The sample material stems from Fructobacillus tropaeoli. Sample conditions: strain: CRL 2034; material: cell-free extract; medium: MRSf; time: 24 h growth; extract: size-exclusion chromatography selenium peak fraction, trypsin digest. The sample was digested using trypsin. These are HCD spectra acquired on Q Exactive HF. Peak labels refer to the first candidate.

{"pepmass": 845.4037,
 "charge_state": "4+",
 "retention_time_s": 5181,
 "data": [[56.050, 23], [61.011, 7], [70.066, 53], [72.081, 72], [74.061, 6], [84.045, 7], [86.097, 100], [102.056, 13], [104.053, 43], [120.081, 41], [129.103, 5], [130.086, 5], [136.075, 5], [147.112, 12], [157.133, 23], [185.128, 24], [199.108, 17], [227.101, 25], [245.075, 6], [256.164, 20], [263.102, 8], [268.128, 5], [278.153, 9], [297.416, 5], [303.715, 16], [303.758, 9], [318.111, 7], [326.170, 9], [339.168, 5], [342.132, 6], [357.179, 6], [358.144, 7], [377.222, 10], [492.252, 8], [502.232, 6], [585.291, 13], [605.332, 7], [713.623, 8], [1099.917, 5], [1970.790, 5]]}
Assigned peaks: 147.112 y1, 74.061 y1^2, 278.153 y2, 377.222 y3, 492.252 y4, 605.332 y5, 185.128 b2, 256.164 b3, 502.232 b5, 129.103 y1-18, 130.086 y1-17, 157.133 a2, 199.108 int. PT, 227.101 int. EP, 245.075 int. DE, 263.102 int. FD, 318.111 int. AMD, 326.170 int. PDI, 357.179 int. PTSA, 358.144 int. PEM, 585.291 int. PTSALD, 70.066 immonium P, 72.081 immonium V, 84.045 immonium E-18, 86.097 immonium L/I, 102.056 immonium E, 104.053 immonium M, 120.081 immonium F
ID: ALAMDPDIMLFDEPTSALDPEMVGDVLDVMK
Posterior probability: 90%
PTMs: none | Molecular formula: C147H236N32O50S4 | Theoretical neutral mass: 3377.5791 Da | Precursor mass error: +2.0 ppm | Matched intensity: 85% | Bonds covered: 8 of 30 | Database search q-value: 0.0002 | Taxon: Fructobacillus tropaeoli | Neutral mass: 3377.586 Da | Residues the ladder does not order: A1-L2, M4-D5, P6-V26